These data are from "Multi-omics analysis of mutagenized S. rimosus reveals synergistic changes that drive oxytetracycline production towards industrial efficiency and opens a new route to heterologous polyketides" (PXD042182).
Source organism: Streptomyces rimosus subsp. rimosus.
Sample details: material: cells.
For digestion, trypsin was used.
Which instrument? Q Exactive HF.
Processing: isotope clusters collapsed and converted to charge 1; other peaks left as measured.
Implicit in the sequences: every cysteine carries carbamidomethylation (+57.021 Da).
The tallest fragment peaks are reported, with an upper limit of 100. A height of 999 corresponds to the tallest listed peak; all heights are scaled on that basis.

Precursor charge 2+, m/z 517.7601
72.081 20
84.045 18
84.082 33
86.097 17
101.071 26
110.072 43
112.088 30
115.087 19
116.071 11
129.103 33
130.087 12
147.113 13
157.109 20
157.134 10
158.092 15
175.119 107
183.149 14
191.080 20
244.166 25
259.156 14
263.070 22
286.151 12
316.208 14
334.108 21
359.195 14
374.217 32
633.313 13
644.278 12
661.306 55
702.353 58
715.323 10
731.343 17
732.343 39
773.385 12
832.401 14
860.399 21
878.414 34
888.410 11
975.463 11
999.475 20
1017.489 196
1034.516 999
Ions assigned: 175.119 y1 +R, 374.217 y3 +AQ, 731.343 y7, 878.414 y8 +F, 661.306 b6, 732.343 b7 +A, 860.399 b8 +Q, 157.109 y1-18, 158.092 y1-17, 286.151 y2-17, 644.278 b6-17, 715.323 b7-17, 633.313 a6, 1034.516 prec, 84.045 imm. E-18, 101.071 imm. Q, 112.088 imm. R-17
Best hit: RFNGGEAQR, 0.99
Elemental formula: C42H67N17O14; Calculated mass: 1033.5053 Da; Precursor error: +0.3 ppm; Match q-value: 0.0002; Protein: NADP-dependent glyceraldehyde-3-phosphate dehydrogenase (gapN, A0ABY3YYS0); Measured neutral mass: 1033.506 Da